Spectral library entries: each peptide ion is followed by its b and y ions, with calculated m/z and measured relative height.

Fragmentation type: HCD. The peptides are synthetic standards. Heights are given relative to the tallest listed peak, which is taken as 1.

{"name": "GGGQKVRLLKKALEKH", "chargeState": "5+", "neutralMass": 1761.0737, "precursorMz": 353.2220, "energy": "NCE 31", "Mz": [115.050, 156.077, 263.653, 266.164, 284.172, 285.180, 299.171, 363.219, 389.256, 412.603, 413.214, 427.266, 445.626, 488.324, 526.298, 527.294, 597.336, 725.430], "rel": [0.12, 1.00, 0.02, 0.01, 0.09, 0.02, 0.06, 0.04, 0.02, 0.04, 0.09, 0.27, 0.06, 0.07, 0.09, 0.03, 0.14, 0.04], "annotation": ["b2", "y1", "y4²⁺", "b8³⁺", "y2", "y7³⁺", "y5²⁺", "y6²⁺", "b11³⁺", "y10³⁺", "y3", "y7²⁺", "y11³⁺", "y12³⁺", "y4", "b6", "y5", "y6"]}

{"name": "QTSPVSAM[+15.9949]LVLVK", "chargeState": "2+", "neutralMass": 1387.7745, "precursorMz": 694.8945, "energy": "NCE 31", "Mz": [147.113, 230.114, 246.181, 317.146, 359.265, 458.334, 536.825, 571.418, 580.341, 718.453, 789.490, 876.522, 975.591, 1072.643, 1159.676], "rel": [0.36, 0.68, 0.23, 0.16, 0.32, 0.11, 0.58, 0.05, 0.10, 0.12, 0.30, 1.00, 0.24, 0.76, 0.38], "annotation": ["y1", "b2", "y2", "b3", "y3", "y4", "y10²⁺", "y5", "y11²⁺", "y6", "y7", "y8", "y9", "y10", "y11"]}

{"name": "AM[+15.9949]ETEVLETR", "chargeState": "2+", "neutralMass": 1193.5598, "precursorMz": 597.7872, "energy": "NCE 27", "Mz": [175.119, 219.080, 276.167, 348.122, 405.209, 449.170, 518.293, 562.269, 578.213, 617.362, 677.281, 746.404, 790.365, 847.452, 919.408, 976.495, 1020.455, 1123.530], "rel": [0.03, 0.36, 0.19, 0.16, 0.17, 0.07, 0.30, 0.12, 0.05, 0.26, 0.04, 0.28, 0.02, 0.49, 0.01, 1.00, 0.01, 0.01], "annotation": ["y1", "b2", "y2", "b3", "y3", "b4", "y4", "y9²⁺", "b5", "y5", "b6", "y6", "b7", "y7", "b8", "y8", "b9", "y9"]}